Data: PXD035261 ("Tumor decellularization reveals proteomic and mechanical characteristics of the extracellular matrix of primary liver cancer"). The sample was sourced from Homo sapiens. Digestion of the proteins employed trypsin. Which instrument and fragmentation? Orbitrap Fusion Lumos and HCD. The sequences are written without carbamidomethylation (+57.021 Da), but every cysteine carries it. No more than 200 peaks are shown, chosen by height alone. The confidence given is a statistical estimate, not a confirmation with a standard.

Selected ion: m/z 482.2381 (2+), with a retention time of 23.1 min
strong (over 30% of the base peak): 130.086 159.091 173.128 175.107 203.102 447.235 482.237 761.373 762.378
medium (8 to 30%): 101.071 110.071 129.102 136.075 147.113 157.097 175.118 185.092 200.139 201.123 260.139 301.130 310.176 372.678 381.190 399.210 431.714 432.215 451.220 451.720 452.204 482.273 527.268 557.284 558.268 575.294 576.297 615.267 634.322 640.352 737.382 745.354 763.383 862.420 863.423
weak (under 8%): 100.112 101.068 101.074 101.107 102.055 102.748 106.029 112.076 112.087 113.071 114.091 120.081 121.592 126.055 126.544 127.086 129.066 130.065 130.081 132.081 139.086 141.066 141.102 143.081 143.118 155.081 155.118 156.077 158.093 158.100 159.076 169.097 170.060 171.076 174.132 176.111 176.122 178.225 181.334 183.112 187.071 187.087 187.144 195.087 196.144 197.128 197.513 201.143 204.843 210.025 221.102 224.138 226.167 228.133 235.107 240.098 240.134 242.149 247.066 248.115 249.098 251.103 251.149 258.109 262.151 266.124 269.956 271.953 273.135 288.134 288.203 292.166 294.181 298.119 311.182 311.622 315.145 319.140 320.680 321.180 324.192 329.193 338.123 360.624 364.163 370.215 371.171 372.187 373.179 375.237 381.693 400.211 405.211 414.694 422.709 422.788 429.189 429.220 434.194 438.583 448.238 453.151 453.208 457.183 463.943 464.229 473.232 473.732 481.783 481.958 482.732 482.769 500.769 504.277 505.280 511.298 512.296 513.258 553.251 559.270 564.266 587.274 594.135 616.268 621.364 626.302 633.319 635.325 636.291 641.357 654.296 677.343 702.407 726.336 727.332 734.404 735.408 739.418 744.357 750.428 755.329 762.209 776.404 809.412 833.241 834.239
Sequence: TTWQHYK (0.99)
Modifications: none; Precursor error: +0.7 ppm; Matched intensity: 58%; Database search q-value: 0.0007; Protein: Angiopoietin-related protein 6 (ANGPTL6, Q8NI99); Location: 311-317
Fragment matches:
immonium Q	101.07
immonium K	101.11
immonium H	110.07
y(1)-H2O	129.10
y(1)-NH3	130.09
immonium Y	136.08
y(1)	147.11
immonium W	159.09
a(2)	175.11
a(2) M+1	176.11
b(2)-H2O	185.09
b(2)	203.10
int(TW-CO)	260.14
int(QH)	266.12
int(HY-CO)	273.14
int(TW)	288.13
y(2)-H2O	292.17
int(HY)	301.13
y(2)	310.18
y(2) M+1	311.18
int(WQ)	315.15
b(5)-NH3++	319.14
b(3)-H2O	371.17
y(5)-NH3++	372.68
y(5)-NH3++ M+1	373.18
y(5)++	381.19
y(5)++ M+1	381.69
y(6)-H2O++	422.71
int(QHY)	429.19
y(6)++	431.71
y(6)++ M+1	432.22
y(3)	447.24
y(3) M+1	448.24
int(WQH)	452.20
int(WQH) M+1	453.21
prec-H2O++	473.23
prec-H2O++ M+1	473.73
prec++	482.24
int(TWQH)	553.25
y(4)-H2O	557.28
y(4)-NH3	558.27
y(4)-NH3 M+1	559.27
y(4)	575.29
y(4) M+1	576.30
int(WQHY)	615.27
int(WQHY) M+1	616.27
a(5)	626.30
b(5)-H2O	636.29
b(5)	654.30
y(5)	761.37
y(5) M+1	762.38
y(5) M+2	763.38
y(6)	862.42
y(6) M+1	863.42